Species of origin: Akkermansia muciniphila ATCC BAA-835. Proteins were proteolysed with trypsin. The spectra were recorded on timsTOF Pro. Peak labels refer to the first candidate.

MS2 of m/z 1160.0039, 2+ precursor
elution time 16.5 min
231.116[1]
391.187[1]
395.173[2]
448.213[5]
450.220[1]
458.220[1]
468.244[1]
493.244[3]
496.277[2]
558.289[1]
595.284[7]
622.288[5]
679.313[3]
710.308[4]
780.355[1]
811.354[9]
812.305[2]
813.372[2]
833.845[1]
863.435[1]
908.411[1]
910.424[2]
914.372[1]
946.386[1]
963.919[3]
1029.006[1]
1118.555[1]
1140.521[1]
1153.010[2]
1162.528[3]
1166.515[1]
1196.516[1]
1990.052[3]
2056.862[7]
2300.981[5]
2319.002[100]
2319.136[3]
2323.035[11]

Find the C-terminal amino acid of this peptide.
The residue is arginine (R).

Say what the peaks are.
{"y(3)": 391.187, "y(4)": 448.213, "EQVT internal": 458.220, "b(4)": 493.244, "y(5)": 595.284, "b(5)": 622.288, "b(6)": 679.313, "y(6)": 710.308, "b(7)": 780.355, "y(7)": 811.354, "b(8)": 908.411, "y(8)": 910.424, "y(18)": 2056.862, "parent": 2319.002}

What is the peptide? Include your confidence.
YVMVEGTQDEEQVTDFGDTR
Conf.: 0.99

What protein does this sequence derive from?
Type III restriction protein res subunit (Amuc_1522, B2ULF6), residues 767 to 786.

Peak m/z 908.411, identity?
Peak at m/z 908.411, assigned b(8): the first 8 residues (YVMVEGTQ), charge 1+.

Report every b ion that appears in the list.
b4, b5, b6, b7 and b8.

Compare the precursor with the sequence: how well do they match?
A theoretical m/z of 1160.0077 puts the error at -3.3 ppm.